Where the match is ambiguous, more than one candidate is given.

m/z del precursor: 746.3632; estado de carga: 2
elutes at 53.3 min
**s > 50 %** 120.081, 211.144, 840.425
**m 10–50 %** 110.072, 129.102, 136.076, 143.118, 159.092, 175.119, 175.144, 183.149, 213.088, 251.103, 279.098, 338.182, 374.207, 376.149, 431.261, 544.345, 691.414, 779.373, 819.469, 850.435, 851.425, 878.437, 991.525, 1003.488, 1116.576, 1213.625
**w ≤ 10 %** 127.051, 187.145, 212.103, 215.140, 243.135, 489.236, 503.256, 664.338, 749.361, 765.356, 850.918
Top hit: DYPLYPYLEYR (prob. 99%)
Formula: C73H98N14O20 | Precursor mass error: +2.5 ppm | Bond coverage: 7 of 10 | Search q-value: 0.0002 | Measured neutral mass: 1490.712 Da
Peak annotations: y6+ at 840.425, y7+ at 1003.488, immonium Y at 136.076, a2+ at 251.103, y9+ at 1213.625, y1+ at 175.119, b3+ at 376.149, y2+ at 338.182, y8+ at 1116.576, int YPL at 374.207, b2+ at 279.098, b6+ at 749.361, b4+ at 489.236

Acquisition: Enzyme used for proteolysis: trypsin. Mass spectrometer Q Exactive, fragmentation HCD.